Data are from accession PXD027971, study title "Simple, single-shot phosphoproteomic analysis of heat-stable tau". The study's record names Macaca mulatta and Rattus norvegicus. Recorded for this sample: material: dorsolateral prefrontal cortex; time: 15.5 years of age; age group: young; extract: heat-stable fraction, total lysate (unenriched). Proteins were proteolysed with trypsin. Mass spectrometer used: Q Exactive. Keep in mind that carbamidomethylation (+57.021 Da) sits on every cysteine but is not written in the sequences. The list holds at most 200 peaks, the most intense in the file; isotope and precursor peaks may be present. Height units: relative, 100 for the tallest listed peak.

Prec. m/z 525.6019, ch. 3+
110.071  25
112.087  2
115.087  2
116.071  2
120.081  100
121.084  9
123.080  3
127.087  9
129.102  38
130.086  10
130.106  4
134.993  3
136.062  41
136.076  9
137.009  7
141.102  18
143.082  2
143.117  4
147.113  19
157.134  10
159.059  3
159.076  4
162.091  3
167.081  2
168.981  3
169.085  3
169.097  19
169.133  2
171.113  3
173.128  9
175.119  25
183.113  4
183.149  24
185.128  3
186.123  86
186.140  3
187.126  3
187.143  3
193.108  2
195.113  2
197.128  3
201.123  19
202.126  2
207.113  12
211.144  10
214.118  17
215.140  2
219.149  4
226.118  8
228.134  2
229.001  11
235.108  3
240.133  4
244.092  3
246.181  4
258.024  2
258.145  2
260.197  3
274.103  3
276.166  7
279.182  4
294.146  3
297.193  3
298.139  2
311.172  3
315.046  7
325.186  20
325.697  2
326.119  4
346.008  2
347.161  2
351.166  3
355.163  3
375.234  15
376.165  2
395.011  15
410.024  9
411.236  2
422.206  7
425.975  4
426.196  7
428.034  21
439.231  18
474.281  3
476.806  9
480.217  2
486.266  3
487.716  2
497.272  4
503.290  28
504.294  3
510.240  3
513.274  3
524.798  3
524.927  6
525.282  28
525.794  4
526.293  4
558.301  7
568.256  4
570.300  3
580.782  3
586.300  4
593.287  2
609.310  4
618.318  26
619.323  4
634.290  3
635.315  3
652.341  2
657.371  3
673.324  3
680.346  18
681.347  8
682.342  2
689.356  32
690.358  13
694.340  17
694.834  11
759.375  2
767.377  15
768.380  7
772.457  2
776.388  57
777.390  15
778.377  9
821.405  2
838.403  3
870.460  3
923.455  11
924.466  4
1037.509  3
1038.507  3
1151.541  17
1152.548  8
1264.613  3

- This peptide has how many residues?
  Residues: 14.

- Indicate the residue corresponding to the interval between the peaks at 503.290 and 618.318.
  The step is 115.028; aspartate (D) has residue mass 115.027 and matches it.

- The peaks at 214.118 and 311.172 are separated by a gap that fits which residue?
  The spacing comes out at 97.054. That corresponds to proline (P), residue mass 97.053.

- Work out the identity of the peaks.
  175.119: y1
276.166: y2
375.234: y3
503.290: y4
618.318: y5
689.356: y6
776.388: y7
923.455: y8
1151.541: y10
214.118: b2
311.172: b3
652.341: b6
486.266: y4-NH3
294.146: b3-NH3
635.315: b6-NH3
186.123: a2
159.076: internal SA
169.133: internal VP-CO
173.128: internal VT-CO
183.113: internal VT-H2O
183.149: internal PL-CO
197.128: internal VP
201.123: internal VT
207.113: internal FS-CO
211.144: internal PL
228.134: internal LN
235.108: internal FS
244.092: internal DQ
274.103: internal SAD
325.186: internal PLN
439.231: internal PLNN
586.300: internal PLNNF
112.087: imm(R-NH3)
120.081: imm(F)
121.084: imm(F) iso1
187.126: a2 iso1
202.126: internal VT iso1
504.294: y4 iso1
619.323: y5 iso1
690.358: y6 iso1
777.390: y7 iso1
924.466: y8 iso1
1152.548: y10 iso1

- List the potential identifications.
  NVPLNNFSADQVTR (prob. 99%)

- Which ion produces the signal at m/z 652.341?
  For m/z 652.341, the assignment is b6: the first 6 residues (NVPLNN), charge 1+.